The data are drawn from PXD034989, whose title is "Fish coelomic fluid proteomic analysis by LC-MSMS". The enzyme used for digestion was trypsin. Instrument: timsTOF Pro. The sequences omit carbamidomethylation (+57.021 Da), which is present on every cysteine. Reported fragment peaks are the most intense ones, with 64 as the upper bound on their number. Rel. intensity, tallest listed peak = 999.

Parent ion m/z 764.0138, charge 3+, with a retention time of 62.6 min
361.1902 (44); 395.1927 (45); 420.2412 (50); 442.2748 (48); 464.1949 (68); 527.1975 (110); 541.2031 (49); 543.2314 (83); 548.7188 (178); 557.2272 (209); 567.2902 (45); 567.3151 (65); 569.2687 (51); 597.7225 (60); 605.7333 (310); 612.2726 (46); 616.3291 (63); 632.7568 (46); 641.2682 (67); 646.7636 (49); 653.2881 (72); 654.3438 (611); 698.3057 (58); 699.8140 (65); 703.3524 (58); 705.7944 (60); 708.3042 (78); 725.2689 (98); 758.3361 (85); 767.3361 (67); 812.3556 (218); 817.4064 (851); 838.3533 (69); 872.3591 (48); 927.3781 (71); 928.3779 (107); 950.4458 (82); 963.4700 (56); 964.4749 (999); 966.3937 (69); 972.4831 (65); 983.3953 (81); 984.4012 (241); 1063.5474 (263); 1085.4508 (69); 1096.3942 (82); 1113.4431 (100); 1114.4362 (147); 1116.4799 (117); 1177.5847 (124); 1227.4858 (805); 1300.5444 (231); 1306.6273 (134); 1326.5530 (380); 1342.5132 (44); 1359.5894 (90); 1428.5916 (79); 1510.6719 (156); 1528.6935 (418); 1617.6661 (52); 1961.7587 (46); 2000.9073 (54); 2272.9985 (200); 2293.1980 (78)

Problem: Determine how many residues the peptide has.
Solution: A total of 21 residues.

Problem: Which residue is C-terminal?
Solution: K, that is, lysine.

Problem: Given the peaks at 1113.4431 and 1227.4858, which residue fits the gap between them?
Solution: The two peaks differ by 114.0427; this matches asparagine (N), residue mass 114.0429.

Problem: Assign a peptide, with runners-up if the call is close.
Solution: SLGHSDTNDGENVFYSFSSVK
Assignment confidence: 99%

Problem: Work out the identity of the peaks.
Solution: y4+ = 420.2412, y5+ = 567.3151, y6+ = 654.3438, y7+ = 817.4064, y8+ = 964.4749, y9+ = 1063.5474, y10+ = 1177.5847, y11+ = 1306.6273, b7+ = 698.3057, b8+ = 812.3556, b9+ = 927.3781, b9++ = 464.1949, b10+ = 984.4012, b11+ = 1113.4431, b11++ = 557.2272, b12+ = 1227.4858, b13+ = 1326.5530, b10-H2O+ = 966.3937, b12-NH3++ = 605.7333, a11+ = 1085.4508, prec-NH3+++ = 758.3361